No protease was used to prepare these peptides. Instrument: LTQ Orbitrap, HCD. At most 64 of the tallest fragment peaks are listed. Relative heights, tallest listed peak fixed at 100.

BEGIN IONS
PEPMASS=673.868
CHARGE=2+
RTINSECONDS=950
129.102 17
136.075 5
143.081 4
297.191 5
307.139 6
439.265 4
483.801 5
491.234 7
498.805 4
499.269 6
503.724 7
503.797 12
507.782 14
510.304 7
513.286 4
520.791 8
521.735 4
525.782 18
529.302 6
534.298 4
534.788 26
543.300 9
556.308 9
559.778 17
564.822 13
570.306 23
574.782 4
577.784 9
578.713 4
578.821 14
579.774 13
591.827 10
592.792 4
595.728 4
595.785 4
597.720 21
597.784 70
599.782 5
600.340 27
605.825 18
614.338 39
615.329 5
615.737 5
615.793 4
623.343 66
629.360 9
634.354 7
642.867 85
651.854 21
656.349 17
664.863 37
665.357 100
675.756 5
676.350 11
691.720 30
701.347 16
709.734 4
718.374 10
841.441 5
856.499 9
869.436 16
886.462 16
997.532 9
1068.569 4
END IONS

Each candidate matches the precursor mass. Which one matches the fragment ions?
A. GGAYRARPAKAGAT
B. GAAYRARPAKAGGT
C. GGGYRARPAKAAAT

C, namely GGGYRARPAKAAAT. Matches (b and y ions) = 2 for A, 1 for B and 9 for C.

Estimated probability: 99%
Fragment assignments:
629.36 → y7
856.50 → y9
491.23 → b5
718.37 → b7
886.46 → b9
507.78 → b10++
543.30 → b11++
578.82 → b12++
614.34 → b13++
701.35 → b7-NH3
869.44 → b9-NH3
997.53 → b10-NH3
499.27 → b10-NH3++
1068.57 → b11-NH3
534.30 → b11-H2O++
534.79 → b11-NH3++
570.31 → b12-NH3++
605.83 → b13-NH3++
664.86 → p-H2O++
665.36 → p-NH3++
297.19 → int PAK
439.27 → int PAKAA
510.30 → int PAKAAA
136.08 → Imm-Y